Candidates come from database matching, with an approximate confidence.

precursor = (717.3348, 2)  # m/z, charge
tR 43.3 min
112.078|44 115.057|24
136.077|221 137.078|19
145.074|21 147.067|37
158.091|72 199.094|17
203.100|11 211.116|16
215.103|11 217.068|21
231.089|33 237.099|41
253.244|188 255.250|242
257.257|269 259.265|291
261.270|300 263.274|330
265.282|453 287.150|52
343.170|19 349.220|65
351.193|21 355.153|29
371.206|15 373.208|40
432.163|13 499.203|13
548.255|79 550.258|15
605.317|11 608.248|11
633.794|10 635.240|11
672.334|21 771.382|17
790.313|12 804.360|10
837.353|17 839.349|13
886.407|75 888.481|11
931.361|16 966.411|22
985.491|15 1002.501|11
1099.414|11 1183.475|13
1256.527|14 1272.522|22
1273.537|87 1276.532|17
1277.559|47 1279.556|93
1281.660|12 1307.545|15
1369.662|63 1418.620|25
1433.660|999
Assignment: (tmtpro)-YESSDVNC(cam)R
Posterior probability: 0.90
Modifications: a TMTpro tag on the N-terminus and carbamidomethylation on C8; Calculated monoisotopic mass: 1432.6577 Da; Mass error: -1.9 ppm
Fragment ions:
112.078|44(?) 115.057|24(?)
136.077|221(Y immonium) 137.078|19(?)
145.074|21(?) 147.067|37(?)
158.091|72(y1-NH3) 199.094|17(?)
203.100|11(?) 211.116|16(?)
215.103|11(?) 217.068|21(?)
231.089|33(?) 237.099|41(?)
253.244|188(?) 255.250|242(?)
257.257|269(?) 259.265|291(?)
261.270|300(?) 263.274|330(?)
265.282|453(?) 287.150|52(?)
343.170|19(?) 349.220|65(?)
351.193|21(?) 355.153|29(?)
371.206|15(?) 373.208|40(?)
432.163|13(y3-NH3) 499.203|13(?)
548.255|79(y4) 550.258|15(?)
605.317|11(?) 608.248|11(?)
633.794|10(?) 635.240|11(?)
672.334|21(?) 771.382|17(b4)
790.313|12(?) 804.360|10(?)
837.353|17(y7) 839.349|13(?)
886.407|75(b5) 888.481|11(?)
931.361|16(?) 966.411|22(y8)
985.491|15(b6) 1002.501|11(?)
1099.414|11(?) 1183.475|13(?)
1256.527|14(?) 1272.522|22(?)
1273.537|87(?) 1276.532|17(?)
1277.559|47(?) 1279.556|93(?)
1281.660|12(?) 1307.545|15(?)
1369.662|63(?) 1418.620|25(?)
1433.660|999(precursor)

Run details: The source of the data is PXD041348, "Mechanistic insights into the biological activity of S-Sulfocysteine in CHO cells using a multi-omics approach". Derived from Cricetulus griseus. Protein cleavage by trypsin. The instrument was timsTOF Pro.